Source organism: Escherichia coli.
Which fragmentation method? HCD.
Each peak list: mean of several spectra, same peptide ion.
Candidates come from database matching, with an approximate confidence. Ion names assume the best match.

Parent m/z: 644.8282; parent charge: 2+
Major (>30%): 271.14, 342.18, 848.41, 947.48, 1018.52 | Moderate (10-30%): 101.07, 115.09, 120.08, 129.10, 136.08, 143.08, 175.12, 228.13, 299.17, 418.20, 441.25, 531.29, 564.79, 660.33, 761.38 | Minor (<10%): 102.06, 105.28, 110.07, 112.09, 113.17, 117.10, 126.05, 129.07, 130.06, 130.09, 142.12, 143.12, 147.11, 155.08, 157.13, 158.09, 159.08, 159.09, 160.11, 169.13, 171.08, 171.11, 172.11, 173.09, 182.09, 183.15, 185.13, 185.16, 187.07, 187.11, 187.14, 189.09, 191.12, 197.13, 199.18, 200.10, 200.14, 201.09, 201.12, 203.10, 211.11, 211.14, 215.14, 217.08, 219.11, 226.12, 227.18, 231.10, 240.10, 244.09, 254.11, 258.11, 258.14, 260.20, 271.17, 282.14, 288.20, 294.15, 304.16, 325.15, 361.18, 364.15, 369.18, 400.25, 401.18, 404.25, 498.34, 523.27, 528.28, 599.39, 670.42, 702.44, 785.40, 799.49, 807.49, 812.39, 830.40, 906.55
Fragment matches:
175.12: y1
304.16: y2
361.18: y3
418.20: y4
531.29: y5
660.33: y6
761.38: y7
848.41: y8
947.48: y9
1018.52: y10
143.08: b1
271.14: b2
342.18: b3
441.25: b4
528.28: b5
158.09: y1-NH3
401.18: y4-NH3
830.40: y8-H2O
564.79: y11-H2O 2+
254.11: b2-NH3
325.15: b3-NH3
115.09: a1
143.12: int AV-CO
159.08: int GE-CO
171.08: int ST-H2O
171.11: int AV
172.11: int QA-CO
187.07: int GE
187.11: int VS
189.09: int ST
200.10: int QA
203.10: int TE-CO
228.13: int LGG
231.10: int TE
244.09: int GGE
258.14: int AVS
299.17: int QAV
101.07: Imm-Q
102.06: Imm-E
112.09: Imm-R-NH3
Matches: {"[Carbamyl]-VQAVSTELGGER": "99%"}
Mods: carbamylation on the N-terminus; Calculated mass: 1287.6419 Da; Matched intensity: 73%; Protein match: Transcription termination/antitermination protein NusA (nusA, P0AFF6); Position in protein: 259-270; Organism: Escherichia coli